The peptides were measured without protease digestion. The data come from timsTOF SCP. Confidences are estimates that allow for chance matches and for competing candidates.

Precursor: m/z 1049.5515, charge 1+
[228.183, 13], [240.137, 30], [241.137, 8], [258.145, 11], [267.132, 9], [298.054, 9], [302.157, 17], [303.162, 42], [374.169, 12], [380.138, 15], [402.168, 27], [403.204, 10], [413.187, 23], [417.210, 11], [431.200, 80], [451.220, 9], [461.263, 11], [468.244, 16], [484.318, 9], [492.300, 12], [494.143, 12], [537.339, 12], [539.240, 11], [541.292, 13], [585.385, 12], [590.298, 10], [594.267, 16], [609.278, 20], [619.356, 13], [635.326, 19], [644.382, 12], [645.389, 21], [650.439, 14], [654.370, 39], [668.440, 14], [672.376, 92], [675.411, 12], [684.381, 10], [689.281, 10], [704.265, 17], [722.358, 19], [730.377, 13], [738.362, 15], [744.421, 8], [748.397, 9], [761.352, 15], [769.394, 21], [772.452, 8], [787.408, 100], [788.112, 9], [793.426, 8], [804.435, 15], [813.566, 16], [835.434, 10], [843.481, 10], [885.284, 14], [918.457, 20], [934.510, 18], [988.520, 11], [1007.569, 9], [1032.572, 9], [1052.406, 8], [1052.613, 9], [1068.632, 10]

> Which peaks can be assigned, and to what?
y5 at 619.356 | y6 +E at 748.397 | b3 +GML at 302.157 | b4 +E at 431.200 | b6 +KI at 672.376 | b7 +D at 787.408 | b8 +M at 918.457 | y6-H2O at 730.377 | y7-H2O at 843.481 | b4-H2O at 413.187 | b5-H2O at 541.292 | b6-H2O at 654.370 | b7-H2O at 769.394 | a4 at 403.204 | a6 at 644.382 | int. LEKI at 484.318

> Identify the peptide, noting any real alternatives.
{"GMLEKIDMI": "very strong"}

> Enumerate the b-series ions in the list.
b3, b4, b6, b7 and b8.

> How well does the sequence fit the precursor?
The deviation from the calculated m/z of 1049.5370 is +13.8 ppm.

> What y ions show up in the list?
y5 and y6.